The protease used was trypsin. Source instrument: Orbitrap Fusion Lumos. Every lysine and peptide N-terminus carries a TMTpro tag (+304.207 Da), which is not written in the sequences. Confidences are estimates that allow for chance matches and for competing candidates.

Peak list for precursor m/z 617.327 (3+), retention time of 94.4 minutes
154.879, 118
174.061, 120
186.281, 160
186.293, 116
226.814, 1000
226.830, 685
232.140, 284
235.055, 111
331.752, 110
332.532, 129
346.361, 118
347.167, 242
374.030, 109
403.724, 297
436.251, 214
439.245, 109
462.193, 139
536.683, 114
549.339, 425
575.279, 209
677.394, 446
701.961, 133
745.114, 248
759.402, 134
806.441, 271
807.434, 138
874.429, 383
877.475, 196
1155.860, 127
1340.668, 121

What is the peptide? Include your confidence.
#1 MLQEAVDALLDN[+0.9840]GR [99%]

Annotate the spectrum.
232.140 [y(2)], 347.167 [y(3)], 436.251 [b(1)], 462.193 [y(4)], 549.339 [b(2)], 575.279 [y(5)], 677.394 [b(3)], 759.402 [y(7)], 806.441 [b(4)], 874.429 [y(8)], 877.475 [b(5)]

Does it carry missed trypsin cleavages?
None present.

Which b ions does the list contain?
b1, b2, b3, b4 and b5.

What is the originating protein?
DNA-directed RNA polymerase subunit beta' (rpoC, Q6MJ10), residues 298 to 311.